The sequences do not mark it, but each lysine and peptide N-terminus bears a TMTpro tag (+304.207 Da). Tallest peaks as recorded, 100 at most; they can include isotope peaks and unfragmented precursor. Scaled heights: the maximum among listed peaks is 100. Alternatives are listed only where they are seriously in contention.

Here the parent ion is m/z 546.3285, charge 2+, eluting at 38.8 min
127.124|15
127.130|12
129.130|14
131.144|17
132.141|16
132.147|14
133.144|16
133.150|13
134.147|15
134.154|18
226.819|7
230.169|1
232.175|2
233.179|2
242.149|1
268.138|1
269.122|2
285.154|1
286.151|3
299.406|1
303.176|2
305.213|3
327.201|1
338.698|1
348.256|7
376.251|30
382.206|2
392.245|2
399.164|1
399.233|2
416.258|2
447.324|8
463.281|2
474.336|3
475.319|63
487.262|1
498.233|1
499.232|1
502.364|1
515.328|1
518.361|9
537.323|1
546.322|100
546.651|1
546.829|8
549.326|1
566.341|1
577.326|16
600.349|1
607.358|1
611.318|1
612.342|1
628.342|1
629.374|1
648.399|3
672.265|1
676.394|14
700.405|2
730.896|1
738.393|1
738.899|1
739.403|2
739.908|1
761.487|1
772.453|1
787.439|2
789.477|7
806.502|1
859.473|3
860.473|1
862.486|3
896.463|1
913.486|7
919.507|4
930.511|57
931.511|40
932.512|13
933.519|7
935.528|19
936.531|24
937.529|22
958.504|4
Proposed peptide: SANVLQR
Posterior probability: 99%
Calculated mass: 1090.6419 Da | Precursor mass error: +0.5 ppm | Bonds covered: 5 of 6 | Order taken from the database: Q6-R7
What each peak is:
  127.12 tag reporter
  127.13 tag reporter
  129.13 tag reporter
  131.14 tag reporter
  132.14 tag reporter
  132.15 tag reporter
  133.14 tag reporter
  133.15 tag reporter
  134.15 tag reporter
  134.15 tag reporter
  286.15 y2-NH3+
  303.18 y2+
  305.21 tag ion
  392.25 b1+
  399.23 y3-NH3+
  416.26 y3+
  463.28 b2+
  515.33 y4+
  537.32 parent-H2O++
  546.32 parent++
  546.83 parent++ isotope
  549.33 a3+
  577.33 b3+
  612.34 y5-NH3+
  629.37 y5+
  648.40 a4+
  676.39 b4+
  700.41 y6+
  772.45 b5-NH3+
  789.48 b5+

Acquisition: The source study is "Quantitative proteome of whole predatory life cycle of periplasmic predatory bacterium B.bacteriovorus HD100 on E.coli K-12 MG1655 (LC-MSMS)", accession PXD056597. Species: Bdellovibrio bacteriovorus HD100. Conditions of this sample: strain: HD100 and K-12 MG1655; material: cell pellet; genotype: wild type; medium: Ca/HEPES buffer. The proteins were cleaved with trypsin. These spectra were measured on Orbitrap Fusion Lumos.